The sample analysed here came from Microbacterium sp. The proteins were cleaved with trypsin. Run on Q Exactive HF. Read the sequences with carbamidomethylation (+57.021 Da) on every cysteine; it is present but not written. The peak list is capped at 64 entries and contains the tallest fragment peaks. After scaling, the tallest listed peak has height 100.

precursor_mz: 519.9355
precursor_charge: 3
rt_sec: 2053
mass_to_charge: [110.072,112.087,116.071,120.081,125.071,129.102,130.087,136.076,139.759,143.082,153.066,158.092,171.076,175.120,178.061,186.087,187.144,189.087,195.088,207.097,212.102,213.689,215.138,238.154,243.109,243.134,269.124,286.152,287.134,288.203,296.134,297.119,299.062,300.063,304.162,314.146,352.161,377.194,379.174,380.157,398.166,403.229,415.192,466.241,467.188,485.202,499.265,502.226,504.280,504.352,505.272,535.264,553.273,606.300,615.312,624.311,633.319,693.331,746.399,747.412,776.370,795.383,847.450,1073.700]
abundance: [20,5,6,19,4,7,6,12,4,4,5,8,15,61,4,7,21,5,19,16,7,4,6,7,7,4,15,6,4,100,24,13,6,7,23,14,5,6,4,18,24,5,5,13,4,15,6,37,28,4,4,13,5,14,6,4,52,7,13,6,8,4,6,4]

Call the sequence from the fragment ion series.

A neutral mass of 1556.785 Da follows from the precursor at m/z 519.9355 with charge 3+.

y ladder as read from the C-terminus, with water plus a proton (19.018) as the base:
y1 175.120: +156.102 = R
y2 288.203: +113.083 = L/I
y3 403.229: +115.026 = D
y4 504.280: +101.051 = T
y5 633.319: +129.039 = E
y6 746.399: +113.080 = L/I
y7 847.450: +101.051 = T
Taking the last y ion from MH+ leaves 710.34 = a gap, left open

b ladder, read from the N-terminal end, beginning with a proton (1.007):
b2 195.088: +194.081 = a gap that fits G + H (order open)
b3 296.134: +101.046 = T
b5 466.241: +170.107 = a gap that fits A + V, or G + L/I (order open)
b6 553.273: +87.032 = S
b7 624.311: +71.038 = A

Across the two ladders, b 624.311 to the complement of y 847.450: 87.04 = S

Reading, N- to C-terminus: [194.081 Da]T[170.107 Da]SASTLETDLR (unresolved stretches are given as masses). L stands for leucine or isoleucine, which have the same mass.

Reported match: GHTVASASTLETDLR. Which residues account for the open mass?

194.081: GH, 194.080 by calculation
170.107: VA, 170.106 by calculation
Its calculated mass is 1556.779 Da, and the precursor gives 1556.785.

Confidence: 99%
Annotation: 175.120 [y1]; 288.203 [y2]; 403.229 [y3]; 504.280 [y4]; 633.319 [y5]; 746.399 [y6]; 847.450 [y7]; 195.088 [b2]; 296.134 [b3]; 466.241 [b5]; 553.273 [b6]; 624.311 [b7]; 158.092 [y1-NH3]; 615.312 [y5-H2O]; 377.194 [b4-H2O]; 535.264 [b6-H2O]; 606.300 [b7-H2O]; 693.331 [b8-H2O]; 171.076 [internal ST-H2O]; 187.144 [internal TL-CO]; 189.087 [internal ST]; 215.138 [internal TL]; 243.134 [internal LE]; 110.072 [immonium H]; 112.087 [immonium R-NH3]